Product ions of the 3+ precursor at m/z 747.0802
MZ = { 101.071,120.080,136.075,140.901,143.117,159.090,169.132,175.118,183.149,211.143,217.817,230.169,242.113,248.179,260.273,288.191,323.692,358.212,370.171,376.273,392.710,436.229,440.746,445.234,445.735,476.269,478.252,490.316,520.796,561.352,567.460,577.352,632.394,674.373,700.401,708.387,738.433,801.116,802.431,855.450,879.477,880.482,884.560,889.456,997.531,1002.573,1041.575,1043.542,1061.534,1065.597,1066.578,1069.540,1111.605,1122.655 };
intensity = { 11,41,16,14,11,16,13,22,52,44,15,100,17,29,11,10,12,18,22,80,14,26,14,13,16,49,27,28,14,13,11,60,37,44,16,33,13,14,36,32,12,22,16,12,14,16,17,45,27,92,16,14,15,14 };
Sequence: (tmt)-M(ox)TPVQSATIPLFMSNK(tmt)
Match confidence: 99%
Not ruled out: none close
Formula: C94[13C]8H169N21[15N]2O28S2; Precursor mass error: +1.3 ppm; Backbone bonds with an ion: 11 of 15; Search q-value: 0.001; Organism: Gallus gallus; Observed mass: 2238.219 Da; Residues whose order the peaks leave open: M1-T2, P3-V4, A7-T8, P10-L11
Peak labels: 376.273 [y1+ +K(tmt)] | 490.316 [y2+ +N] | 577.352 [y3+ +S] | 708.387 [y4+ +M] | 855.450 [y5+ +F] | 1065.597 [y7+ +PL] | 478.252 [b2+ +(tmt)-M(ox)T] | 674.373 [b4+ +PV] | 802.431 [b5+ +Q] | 889.456 [b6+ +S] | 1061.534 [b8+ +AT] | 476.269 [y6-NH3++] | 738.433 [b5-CH4SO+] | 1043.542 [b8-H2O+] | 183.149 [internal IP-CO] | 211.143 [internal IP] | 358.212 [internal PLF] | 101.071 [imm. Q] | 120.080 [imm. F] | 230.169 [tag ion]

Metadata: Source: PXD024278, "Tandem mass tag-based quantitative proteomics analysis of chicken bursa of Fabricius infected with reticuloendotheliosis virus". Species sampled: Gallus gallus. Conditions of this sample: strain: specific-pathogen-free chicken; material: bursa of Fabricius; fraction: 5. The proteins had been digested by trypsin. Peptides were fragmented with HCD and the spectra were recorded on Q Exactive Plus.